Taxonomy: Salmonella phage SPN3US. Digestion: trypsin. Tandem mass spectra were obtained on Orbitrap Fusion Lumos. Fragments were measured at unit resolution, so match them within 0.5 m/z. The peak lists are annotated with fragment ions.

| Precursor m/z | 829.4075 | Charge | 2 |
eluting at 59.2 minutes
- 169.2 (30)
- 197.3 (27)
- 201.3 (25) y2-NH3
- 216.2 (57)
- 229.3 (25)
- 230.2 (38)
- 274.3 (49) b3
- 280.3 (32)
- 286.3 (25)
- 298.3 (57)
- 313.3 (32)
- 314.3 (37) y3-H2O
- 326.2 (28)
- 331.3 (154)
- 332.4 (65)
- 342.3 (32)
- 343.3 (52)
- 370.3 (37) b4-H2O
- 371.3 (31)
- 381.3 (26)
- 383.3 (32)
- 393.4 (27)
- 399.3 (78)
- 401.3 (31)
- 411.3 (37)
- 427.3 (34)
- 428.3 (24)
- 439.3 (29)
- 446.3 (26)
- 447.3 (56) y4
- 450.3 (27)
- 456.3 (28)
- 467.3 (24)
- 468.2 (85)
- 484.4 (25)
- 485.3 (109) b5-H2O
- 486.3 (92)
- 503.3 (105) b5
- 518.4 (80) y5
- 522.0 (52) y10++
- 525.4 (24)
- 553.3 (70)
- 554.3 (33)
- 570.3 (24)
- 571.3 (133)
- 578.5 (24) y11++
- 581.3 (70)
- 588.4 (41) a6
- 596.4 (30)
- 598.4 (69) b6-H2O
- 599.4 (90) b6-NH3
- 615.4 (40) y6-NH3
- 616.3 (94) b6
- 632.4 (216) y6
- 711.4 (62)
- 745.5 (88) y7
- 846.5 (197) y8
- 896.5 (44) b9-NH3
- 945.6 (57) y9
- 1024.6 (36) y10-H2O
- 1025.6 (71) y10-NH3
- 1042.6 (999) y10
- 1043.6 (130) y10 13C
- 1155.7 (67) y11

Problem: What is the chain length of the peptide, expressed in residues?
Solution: Its length is 16 residues.

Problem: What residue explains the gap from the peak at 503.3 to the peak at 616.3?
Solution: Delta = 113.0; match: leucine or isoleucine (L/I) (residue mass 113.1).

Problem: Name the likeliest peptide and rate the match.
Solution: GDTNDLPVTINADNAK
Conf.: 0.99